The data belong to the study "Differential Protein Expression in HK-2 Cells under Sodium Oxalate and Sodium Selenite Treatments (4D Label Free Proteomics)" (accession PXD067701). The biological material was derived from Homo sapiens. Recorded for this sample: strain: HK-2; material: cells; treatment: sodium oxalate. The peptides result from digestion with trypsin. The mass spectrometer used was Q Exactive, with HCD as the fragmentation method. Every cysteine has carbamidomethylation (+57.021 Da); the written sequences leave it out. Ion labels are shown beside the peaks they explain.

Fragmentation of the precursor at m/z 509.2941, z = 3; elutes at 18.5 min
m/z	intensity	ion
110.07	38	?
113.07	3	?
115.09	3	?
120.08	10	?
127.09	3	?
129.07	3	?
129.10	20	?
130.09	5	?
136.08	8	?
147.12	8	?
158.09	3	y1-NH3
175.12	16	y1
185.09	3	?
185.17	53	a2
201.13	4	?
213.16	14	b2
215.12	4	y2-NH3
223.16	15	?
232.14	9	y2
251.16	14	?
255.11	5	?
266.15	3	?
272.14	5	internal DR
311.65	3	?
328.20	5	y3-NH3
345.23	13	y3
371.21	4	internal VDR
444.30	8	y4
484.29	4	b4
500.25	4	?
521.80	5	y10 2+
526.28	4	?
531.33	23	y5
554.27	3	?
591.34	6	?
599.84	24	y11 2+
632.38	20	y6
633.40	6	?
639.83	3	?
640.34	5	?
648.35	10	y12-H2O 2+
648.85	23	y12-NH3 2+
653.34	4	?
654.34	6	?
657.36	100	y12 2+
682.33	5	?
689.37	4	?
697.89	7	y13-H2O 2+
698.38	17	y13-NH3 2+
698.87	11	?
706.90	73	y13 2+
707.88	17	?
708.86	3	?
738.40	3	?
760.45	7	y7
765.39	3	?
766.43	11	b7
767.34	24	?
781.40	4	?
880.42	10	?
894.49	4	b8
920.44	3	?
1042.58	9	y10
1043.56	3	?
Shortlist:
  IVDRPGQQTSVIGR	99%
PTMs: none; Chemical formula: C64H112N22O21; Error: +15.2 ppm; Protein: Pescadillo homolog (PES1, O00541); Protein positions: 377-390; Precursor neutral mass: 1524.860 Da; Residues whose order the peaks leave open: P5-Q7